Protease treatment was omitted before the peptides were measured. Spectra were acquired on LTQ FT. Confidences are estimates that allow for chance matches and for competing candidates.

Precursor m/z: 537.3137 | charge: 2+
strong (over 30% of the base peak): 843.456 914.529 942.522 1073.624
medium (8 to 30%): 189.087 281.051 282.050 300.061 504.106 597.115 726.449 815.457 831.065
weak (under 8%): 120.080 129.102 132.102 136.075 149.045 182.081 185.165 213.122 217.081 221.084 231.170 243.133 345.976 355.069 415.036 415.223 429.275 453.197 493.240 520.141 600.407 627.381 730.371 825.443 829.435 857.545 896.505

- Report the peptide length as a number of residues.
  It has 9 residues.

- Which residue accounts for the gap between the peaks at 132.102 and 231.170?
  Here the gap is 99.068, a match for valine (V) with its residue mass of 99.068.

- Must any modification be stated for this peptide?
  No modification to report.

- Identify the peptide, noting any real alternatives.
  SEKEKQIVL
Probability: 99%

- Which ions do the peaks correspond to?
  132.102 is y1, 231.170 is y2, 600.407 is y5, 857.545 is y7, 429.275 is y7^2, 217.081 is b2, 730.371 is b6, 843.456 is b7, 942.522 is b8, 825.443 is b7-H2O, 189.087 is a2, 815.457 is a7, 914.529 is a8, 1073.624 is prec

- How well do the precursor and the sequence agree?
  Theoretical m/z 537.3137; mass error 0.0 ppm.

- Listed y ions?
  y1, y2, y5 and y7.

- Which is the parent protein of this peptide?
  Protein HID1 (HID1, Q8IV36), residues 87 to 95.

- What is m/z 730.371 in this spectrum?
  The m/z 730.371 peak is b6, meaning the first 6 residues (SEKEKQ), charge 1+.